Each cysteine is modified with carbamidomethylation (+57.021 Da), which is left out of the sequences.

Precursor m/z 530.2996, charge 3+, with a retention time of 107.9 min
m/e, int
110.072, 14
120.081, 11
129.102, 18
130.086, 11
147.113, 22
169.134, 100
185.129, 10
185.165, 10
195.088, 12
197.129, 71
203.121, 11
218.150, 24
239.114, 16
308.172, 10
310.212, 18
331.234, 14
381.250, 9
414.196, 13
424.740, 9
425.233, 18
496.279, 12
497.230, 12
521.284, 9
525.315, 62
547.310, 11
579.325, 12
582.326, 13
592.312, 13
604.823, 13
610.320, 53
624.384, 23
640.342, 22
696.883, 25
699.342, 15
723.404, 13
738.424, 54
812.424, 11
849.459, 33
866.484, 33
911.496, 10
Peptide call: PVIADGGIQNVGHIAK - 99%
Modified residues: none
Calculated mass: 1587.8733 Da
Intensity explained: 84%
From protein: Inosine-5'-monophosphate dehydrogenase 2 (IMPDH2, P12268)
Protein positions: 360-375
Taxon: Homo sapiens
Precursor neutral mass: 1587.877 Da
Explained peaks:
ion	m/z
a2	169.134
b2	197.129
y5	525.315
y7	738.424
b7	610.320
y8-NH3	849.459
y8	866.484
y14(2+)	696.883
y2	218.150
y6	624.384
y13(2+)	640.342
y1	147.113
b3	310.212
y8-NH3(2+)	425.233
y1-H2O	129.102
H immonium	110.072
y3	331.234
b8	723.404
a7	582.326
b7-H2O	592.312
y12(2+)	604.823
int(GH)	195.088
b5	496.279
y11(2+)	547.310
y1-NH3	130.086
int(IA)	185.129
int(GHI)	308.172
b4	381.250

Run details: Sampled organism(s): Homo sapiens. Conditions of this sample: material: glioblastoma cell line cells. Precursor fragmentation: HCD.